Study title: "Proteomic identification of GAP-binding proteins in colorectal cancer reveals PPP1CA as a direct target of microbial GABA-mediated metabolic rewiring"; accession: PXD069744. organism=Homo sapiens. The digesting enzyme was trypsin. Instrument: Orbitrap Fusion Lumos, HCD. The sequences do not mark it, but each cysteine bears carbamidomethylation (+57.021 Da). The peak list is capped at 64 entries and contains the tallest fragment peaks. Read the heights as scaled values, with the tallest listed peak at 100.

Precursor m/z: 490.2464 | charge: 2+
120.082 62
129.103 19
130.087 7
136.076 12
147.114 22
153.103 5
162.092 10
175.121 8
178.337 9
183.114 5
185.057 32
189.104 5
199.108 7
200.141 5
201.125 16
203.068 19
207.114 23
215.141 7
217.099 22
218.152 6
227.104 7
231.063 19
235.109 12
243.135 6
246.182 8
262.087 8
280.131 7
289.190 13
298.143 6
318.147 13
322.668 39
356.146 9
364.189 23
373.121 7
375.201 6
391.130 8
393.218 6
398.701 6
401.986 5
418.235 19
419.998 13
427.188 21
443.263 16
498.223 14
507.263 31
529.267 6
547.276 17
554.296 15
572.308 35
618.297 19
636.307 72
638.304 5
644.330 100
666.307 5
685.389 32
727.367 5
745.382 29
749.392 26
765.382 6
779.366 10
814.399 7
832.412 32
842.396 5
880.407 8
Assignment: FSTPEQ(deam)AAK
Estimated probability: 99%
Also possible: none
PTMs: deamidation on Q6
Precursor error: +12.7 ppm
Bonds covered: 8 of 8
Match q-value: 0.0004
From protein: Heterogeneous nuclear ribonucleoprotein L (HNRNPL, P14866)
Position in protein: 485-493
Species: Homo sapiens
Assignments:
120.082 62 imm F
129.103 19 y1-H2O+
130.087 7 y1-NH3+
136.076 12 n/a
147.114 22 y1+
153.103 5 n/a
162.092 10 n/a
175.121 8 n/a
178.337 9 n/a
183.114 5 n/a
185.057 32 n/a
189.104 5 n/a
199.108 7 internal TP
200.141 5 y2-H2O+
201.125 16 y2-NH3+
203.068 19 n/a
207.114 23 a2+
215.141 7 n/a
217.099 22 b2-H2O+
218.152 6 y2+
227.104 7 internal PE
231.063 19 n/a
235.109 12 b2+
243.135 6 n/a
246.182 8 n/a
262.087 8 n/a
280.131 7 n/a
289.190 13 y3+
298.143 6 n/a
318.147 13 b3-H2O+
322.668 39 y6++
356.146 9 internal PEQ(deam)
364.189 23 y7-H2O++
373.121 7 n/a
375.201 6 n/a
391.130 8 n/a
393.218 6 n/a
398.701 6 n/a
401.986 5 n/a
418.235 19 y4+
419.998 13 n/a
427.188 21 internal PEQ(deam)A
443.263 16 n/a
498.223 14 internal PEQ(deam)AA
507.263 31 n/a
529.267 6 y5-H2O+
547.276 17 y5+
554.296 15 n/a
572.308 35 n/a
618.297 19 n/a
636.307 72 n/a
638.304 5 n/a
644.330 100 y6+
666.307 5 n/a
685.389 32 n/a
727.367 5 y7-H2O+
745.382 29 y7+
749.392 26 n/a
765.382 6 n/a
779.366 10 n/a
814.399 7 y8-H2O+
832.412 32 y8+
842.396 5 n/a
880.407 8 n/a